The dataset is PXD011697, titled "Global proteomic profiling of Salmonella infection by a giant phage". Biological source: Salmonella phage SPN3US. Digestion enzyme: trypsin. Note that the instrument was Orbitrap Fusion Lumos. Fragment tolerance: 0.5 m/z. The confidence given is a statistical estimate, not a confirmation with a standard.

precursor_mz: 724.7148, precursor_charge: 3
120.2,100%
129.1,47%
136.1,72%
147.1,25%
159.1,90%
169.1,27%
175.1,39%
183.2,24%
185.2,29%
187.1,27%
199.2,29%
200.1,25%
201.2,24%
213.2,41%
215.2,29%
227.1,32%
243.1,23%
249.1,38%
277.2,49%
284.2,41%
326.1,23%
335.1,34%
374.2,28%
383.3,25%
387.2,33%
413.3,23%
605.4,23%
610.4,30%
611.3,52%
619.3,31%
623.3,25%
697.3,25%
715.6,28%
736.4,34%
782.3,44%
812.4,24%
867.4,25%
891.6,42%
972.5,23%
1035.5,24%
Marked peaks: y1 147.1, y2 284.2, y3^2 199.2, y7 697.3, y8 812.4, b6 605.4, y6-NH3 623.3, a2 or y1-H2O 129.1, immonium Y 136.1
Proposed peptide: VGYDVATNVLSQLDGVGSLHK (prob. 90%)
PTMs: none
Chemical formula: C95H154N26O32
Theoretical neutral mass: 2171.1222 Da
Precursor error: +0.1 ppm
Explained intensity: 22%
Cleavages seen: 6 of 20
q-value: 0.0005
Order not shown by the fragments: V1-A6, T7-L13, G15-S18